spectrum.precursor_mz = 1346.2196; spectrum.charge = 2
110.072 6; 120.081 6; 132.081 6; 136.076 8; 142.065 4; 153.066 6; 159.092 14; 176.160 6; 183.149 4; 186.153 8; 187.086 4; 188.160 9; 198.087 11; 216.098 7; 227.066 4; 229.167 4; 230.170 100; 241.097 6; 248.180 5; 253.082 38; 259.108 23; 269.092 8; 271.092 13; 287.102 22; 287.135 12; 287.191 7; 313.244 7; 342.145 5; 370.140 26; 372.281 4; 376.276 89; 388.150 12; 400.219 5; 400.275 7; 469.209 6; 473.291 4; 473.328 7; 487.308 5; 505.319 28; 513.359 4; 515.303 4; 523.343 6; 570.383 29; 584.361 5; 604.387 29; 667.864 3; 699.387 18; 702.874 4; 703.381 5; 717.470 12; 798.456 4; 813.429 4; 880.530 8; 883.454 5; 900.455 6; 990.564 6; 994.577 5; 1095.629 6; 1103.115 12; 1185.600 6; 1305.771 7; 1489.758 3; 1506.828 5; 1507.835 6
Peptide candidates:
- [+229.1629]-WTVPEK[+100.0160]DGGSPITNYIVEK[+229.1629] | medium, 80%
Precursor neutral mass: 2690.425 Da
Peak annotations:
mz,ion
376.276,y1
505.319,y2
604.387,y3
717.470,y4
880.530,y5
994.577,y6
1095.629,y7
1305.771,y9
1506.828,y12
1185.600,b7
487.308,y2-H2O
136.076,imm Y
159.092,imm W
230.170,tag ion
1507.835,y12 isotope

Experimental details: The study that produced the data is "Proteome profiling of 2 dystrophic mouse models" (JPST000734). The sample was taken from Mus musculus. Sample details: strain: C57BL/6 background; material: tibialis anterior muscle; health: mixed: healthy and Duchenne muscular dystrophy models; time: 16 weeks of age; multiplexed genotypes: wild type, mdx, mdx52 (3 mice each); fraction: IEF fraction 17. The protease used was trypsin. The measurements used Q Exactive as the mass spectrometer and HCD for fragmentation.